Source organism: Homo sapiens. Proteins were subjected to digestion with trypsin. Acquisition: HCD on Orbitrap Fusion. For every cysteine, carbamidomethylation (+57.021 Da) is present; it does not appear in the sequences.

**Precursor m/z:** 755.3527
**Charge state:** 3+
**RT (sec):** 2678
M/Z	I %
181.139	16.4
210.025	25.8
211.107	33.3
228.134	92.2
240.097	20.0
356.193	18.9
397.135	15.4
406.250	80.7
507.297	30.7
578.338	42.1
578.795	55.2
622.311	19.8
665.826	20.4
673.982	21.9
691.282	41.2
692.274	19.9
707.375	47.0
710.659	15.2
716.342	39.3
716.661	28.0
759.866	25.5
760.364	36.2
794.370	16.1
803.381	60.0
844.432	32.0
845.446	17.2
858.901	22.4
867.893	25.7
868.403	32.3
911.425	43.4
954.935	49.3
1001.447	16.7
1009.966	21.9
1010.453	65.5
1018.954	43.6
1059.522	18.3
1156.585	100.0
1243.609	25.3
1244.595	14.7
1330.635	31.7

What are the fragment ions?
181.139 (y1); 211.107 (b2-NH3); 228.134 (b2); 356.193 (b3); 406.250 (y4); 507.297 (y5); 578.338 (y6); 578.795 (y11++); 622.311 (y12++); 665.826 (y13++); 707.375 (y7); 716.342 (y14++); 759.866 (y15++); 760.364 (y15++ iso1); 794.370 (y16-H2O++); 803.381 (y16++); 844.432 (y8); 858.901 (y17-H2O++); 867.893 (y17++); 911.425 (y18++); 954.935 (y19++); 1009.966 (y20-H2O++); 1010.453 (y20-NH3++); 1018.954 (y20++); 1059.522 (y10); 1156.585 (y11); 1243.609 (y12); 1330.635 (y13)

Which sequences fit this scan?
VQQSSESSTSSPSQHEATPGAR(+6)
Probability correct: 99%
Also possible: none found

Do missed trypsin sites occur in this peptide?
It has none.

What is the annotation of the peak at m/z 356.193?
The peak at m/z 356.193 is the ion b3, which here means the first 3 residues (VQQ), charge 1+.

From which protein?
Zinc finger CCCH domain-containing protein 11A (ZC3H11A, O75152), residues 485 to 506; number of other genes with the same peptide: 2.